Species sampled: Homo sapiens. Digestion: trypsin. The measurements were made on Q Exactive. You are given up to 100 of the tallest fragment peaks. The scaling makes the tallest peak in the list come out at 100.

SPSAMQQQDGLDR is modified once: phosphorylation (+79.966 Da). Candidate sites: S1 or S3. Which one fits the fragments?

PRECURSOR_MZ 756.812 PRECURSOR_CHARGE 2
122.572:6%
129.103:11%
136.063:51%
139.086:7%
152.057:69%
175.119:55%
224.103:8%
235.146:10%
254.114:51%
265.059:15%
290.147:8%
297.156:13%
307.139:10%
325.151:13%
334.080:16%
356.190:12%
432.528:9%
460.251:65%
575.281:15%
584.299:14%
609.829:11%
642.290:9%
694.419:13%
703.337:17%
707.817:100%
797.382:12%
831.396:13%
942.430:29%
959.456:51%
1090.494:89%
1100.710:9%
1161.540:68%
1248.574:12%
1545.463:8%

The modification lies on S1, hence S(ph)PSAMQQQDGLDR. The signal assigned to b2 at 265.059 and y11 at 1248.574 is compatible with S1 and not with S3.

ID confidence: near certain, 99%
Annotation: 707.82: prec-H3PO4^2 | 1090.49: y9 | 1161.54: y10 | 460.25: y4 | 175.12: y1 | 959.46: y8 | 254.11: b3-H3PO4 | 942.43: y8-NH3 | 703.34: y6 | 334.08: b3-H2O | 265.06: b2 | 575.28: y5 | 831.40: y7 | 325.15: b4-H3PO4 | 1248.57: y11 | 290.15: y2